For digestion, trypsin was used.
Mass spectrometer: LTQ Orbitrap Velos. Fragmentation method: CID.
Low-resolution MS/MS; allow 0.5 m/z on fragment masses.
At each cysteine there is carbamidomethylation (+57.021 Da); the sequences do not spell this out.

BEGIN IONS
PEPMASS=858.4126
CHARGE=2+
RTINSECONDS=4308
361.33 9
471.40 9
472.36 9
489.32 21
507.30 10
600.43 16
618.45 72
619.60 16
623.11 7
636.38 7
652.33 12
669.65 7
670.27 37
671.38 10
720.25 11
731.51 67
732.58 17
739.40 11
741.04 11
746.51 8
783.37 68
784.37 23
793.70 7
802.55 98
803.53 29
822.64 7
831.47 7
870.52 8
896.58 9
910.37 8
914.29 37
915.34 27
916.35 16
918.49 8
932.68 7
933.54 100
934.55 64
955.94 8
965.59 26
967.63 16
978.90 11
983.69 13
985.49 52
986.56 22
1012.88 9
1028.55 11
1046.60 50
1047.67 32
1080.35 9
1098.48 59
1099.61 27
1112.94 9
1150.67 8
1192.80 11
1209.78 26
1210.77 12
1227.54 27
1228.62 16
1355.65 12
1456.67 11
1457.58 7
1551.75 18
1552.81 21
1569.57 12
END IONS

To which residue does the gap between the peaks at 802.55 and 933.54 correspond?
Spacing 130.99 -> methionine (M), residue mass 131.04.

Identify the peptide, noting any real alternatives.
1. DFDEYIMAIEQTIK, probability 99%

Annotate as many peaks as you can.
* 361.33 = y3
* 471.40 = y4-18
* 489.32 = y4
* 507.30 = b4
* 600.43 = y5-18
* 618.45 = y5
* 619.60 = y5 isotope
* 652.33 = b5-18
* 670.27 = b5
* 671.38 = b5 isotope
* 731.51 = y6
* 732.58 = y6 isotope
* 783.37 = b6
* 784.37 = b6 isotope
* 802.55 = y7
* 803.53 = y7 isotope
* 914.29 = b7
* 915.34 = b7 isotope
* 933.54 = y8
* 934.55 = y8 isotope
* 985.49 = b8
* 986.56 = b8 isotope
* 1046.60 = y9
* 1047.67 = y9 isotope
* 1098.48 = b9
* 1099.61 = b9 isotope
* 1209.78 = y10
* 1210.77 = y10 isotope
* 1227.54 = b10
* 1228.62 = b10 isotope
* 1355.65 = b11
* 1456.67 = b12
* 1457.58 = b12 isotope
* 1551.75 = b13-18
* 1552.81 = b13-17

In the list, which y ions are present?
y3, y4, y5, y6, y7, y8, y9 and y10.

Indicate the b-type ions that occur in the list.
b4, b5, b6, b7, b8, b9, b10, b11 and b12.

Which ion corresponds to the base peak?
You are looking at y8 at m/z 933.54, which corresponds to the last 8 residues (MAIEQTIK), charge 1+.

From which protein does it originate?
Complement C3 (C3, P01024), residues 1557 to 1570.